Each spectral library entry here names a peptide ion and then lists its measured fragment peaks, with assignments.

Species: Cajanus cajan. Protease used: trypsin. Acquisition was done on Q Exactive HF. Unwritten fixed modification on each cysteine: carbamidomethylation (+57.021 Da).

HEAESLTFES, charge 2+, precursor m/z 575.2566
130.086	11	?
136.076	12	?
143.118	3	?
147.113	10	?
175.119	14	?
197.165	3	?
199.071	22	?
201.087	4	internal-EA
201.124	4	internal-SL
215.139	6	internal-LT
217.082	55	y2-H2O+
221.103	3	?
221.128	16	internal-TF-CO
222.232	31	?
222.246	19	?
235.093	4	y2+
239.114	12	a2+
242.187	3	?
249.099	13	b2-H2O+
249.123	28	internal-TF
260.197	4	?
267.109	37	b2+
274.187	20	?
277.118	27	internal-FE
294.145	3	?
312.119	3	?
320.135	16	b3-H2O+
331.198	4	?
338.145	6	b3+
353.711	5	?
364.150	5	y3-H2O+
375.675	11	b7-H2O++
384.679	4	b7++
416.287	9	?
435.211	3	?
467.189	22	b4+
501.263	4	?
518.194	3	?
536.210	17	b5-H2O+
554.220	39	b5+
639.310	14	a6+
649.292	23	b6-H2O+
651.316	4	?
667.304	22	b6+
722.346	3	?
732.330	12	?
750.342	100	b7-H2O+
768.352	29	b7+
784.323	3	?
889.512	5	?
897.409	14	b8-H2O+
907.526	15	?
915.422	4	b8+
1021.610	4	?
ID confidence: confident

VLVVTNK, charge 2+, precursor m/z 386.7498
130.086	10	y1-NH3+
141.103	4	?
147.077	2	?
147.113	22	y1+
158.092	4	?
159.113	11	?
169.097	6	?
171.149	15	internal-VV-CO
173.092	2	?
173.129	32	internal-VT-CO
175.119	14	?
183.113	4	internal-VT-H2O
185.165	100	a2+
187.108	2	?
198.087	2	internal-TN-H2O
199.144	17	internal-VV
201.087	2	?
201.123	7	internal-VT
207.113	5	?
209.092	5	?
213.160	38	b2+
216.098	9	internal-TN
223.001	15	?
226.119	16	?
229.119	2	?
240.135	6	?
243.145	4	y2-H2O+
244.129	11	y2-NH3+
257.161	2	?
261.156	37	y2+
274.187	12	?
282.181	5	internal-VVT-H2O
283.141	1	?
285.157	1	?
293.682	2	?
297.156	2	?
300.192	4	internal-VVT
309.155	2	?
312.228	2	b3+
318.177	2	?
327.166	7	?
344.192	5	y3-H2O+
345.176	11	y3-NH3+
362.177	2	?
362.203	64	y3+
371.708	2	?
396.224	2	?
403.231	5	?
414.236	2	internal-VVTN
415.220	2	?
418.267	2	?
426.235	2	?
443.261	6	y4-H2O+
461.272	39	y4+
502.301	7	?
542.330	6	y5-H2O+
543.315	2	y5-NH3+
560.340	58	y5+
586.357	5	?
613.332	4	?
631.341	18	?
673.425	20	y6+
730.403	2	?
759.436	8	?
ID confidence: confident

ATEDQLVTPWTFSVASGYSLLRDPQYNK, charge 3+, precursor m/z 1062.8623
155.082	13	b2-H2O+
159.092	13	immonium W
173.092	10	b2+
175.119	8	?
226.118	8	internal-PQ
227.066	9	?
231.098	9	internal-TE
244.093	26	internal-DQ
256.144	11	internal-PW-CO
261.155	15	y2+
263.150	10	?
284.124	13	b3-H2O+
284.139	19	internal-PW
346.125	13	internal-TED
355.125	20	internal-EDQ-H2O
357.175	17	internal-DQL
367.177	17	internal-TPW-H2O
373.135	16	internal-EDQ
385.187	19	internal-TPW
417.162	15	b4+
424.219	20	y3+
434.188	8	?
465.210	33	?
486.226	8	?
527.209	13	b5-H2O+
545.220	15	b5+
600.347	10	?
613.284	11	?
630.309	8	a6+
640.292	19	b6-H2O+
649.331	100	y5+
658.305	20	b6+
703.372	12	?
739.363	11	b7-H2O+
801.392	9	?
920.461	12	y7+
935.456	10	?
1006.494	10	?
1023.520	17	y18++
1033.541	10	y8+
1156.580	11	y20-NH3++
1165.084	68	y20++
1194.093	8	?
1207.101	8	y21-NH3++
1215.610	35	y21++
1233.658	19	y10+
1265.145	17	y22++
1396.711	8	y11+
1397.718	10	y11+ 13C
1415.770	12	?
1453.744	24	y12+
1540.773	41	y13+
1594.790	10	y14-NH3+
1611.812	59	y14+
1658.884	9	?
1659.887	35	?
1660.893	39	?
1680.839	26	?
1710.879	15	y15+
1781.881	24	?
1797.910	24	y16+
1880.947	13	?
1944.980	20	y17+
2046.045	13	y18+
ID confidence: confident

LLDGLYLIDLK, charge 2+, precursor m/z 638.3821
130.086	7	y1-NH3+
136.075	41	immonium Y
147.113	12	y1+
199.181	100	a2+
201.124	6	?
227.176	8	b2+
241.347	6	?
249.159	9	internal-LY-CO
260.197	31	y2+
277.155	20	internal-LY
286.140	48	internal-LDG
302.551	28	?
334.176	18	internal-GLY
342.202	18	b3+
354.202	6	?
375.223	31	y3+
431.193	6	?
449.202	30	internal-DGLY
488.308	26	y4+
505.264	19	internal-YLID
560.342	6	?
562.286	19	?
601.392	19	y5+
764.455	29	y6+
783.769	11	?
934.565	19	y8+
1049.585	42	y9+
ID confidence: confident

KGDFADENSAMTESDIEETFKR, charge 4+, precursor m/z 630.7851
130.065	8	?
130.086	4	?
132.081	4	?
147.113	4	?
157.133	76	?
159.092	23	?
160.079	10	?
175.119	17	y1+
185.129	72	?
187.071	7	?
187.086	7	?
201.123	7	?
203.103	17	?
205.100	3	?
215.085	4	?
222.850	18	?
222.866	13	?
222.876	9	?
222.885	4	?
231.098	12	?
233.095	7	?
252.109	10	?
258.159	17	?
275.172	15	?
284.197	18	?
286.155	14	?
302.578	5	?
341.217	4	?
344.128	4	?
388.255	18	?
433.155	4	internal-TESD
448.219	8	b4+
450.282	9	y3+
461.751	7	y7++
473.697	19	b9-H2O++
517.297	12	?
519.256	14	b5+
551.331	21	y4+
562.783	16	y9++
627.300	4	y10++
634.284	25	b6+
646.341	4	?
668.822	9	y11-H2O++
677.830	17	y11++
680.371	29	y5+
682.821	4	?
703.362	35	?
743.349	10	y12++
763.326	16	b7+
790.394	100	?
809.415	52	y6+
877.370	17	b8+
922.498	25	y7+
946.387	12	b9-H2O+
964.399	7	b9+
976.473	97	?
1008.599	4	?
1018.413	8	b10-NH3+
1035.437	11	b10+
1037.527	19	y8+
1075.541	41	?
1124.562	37	y9+
1253.598	14	y10+
1354.651	11	y11+
ID confidence: confident

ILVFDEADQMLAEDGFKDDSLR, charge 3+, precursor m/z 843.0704
147.113	11	?
175.119	14	y1+
183.150	12	?
185.165	9	?
199.180	90	a2+
219.149	14	?
227.176	100	b2+
263.103	35	internal-FD
326.245	11	b3+
334.140	12	?
375.235	37	y3+
447.224	10	?
490.260	33	y4+
519.251	11	?
683.337	12	y12++
729.451	31	?
733.386	10	y6+
786.867	13	?
786.943	11	?
796.405	10	?
897.490	10	?
906.425	13	?
937.477	63	y8+
1052.505	30	y9+
1151.023	10	y20++
1181.543	39	y10+
1252.581	86	y11+
1365.664	60	y12+
ID confidence: confident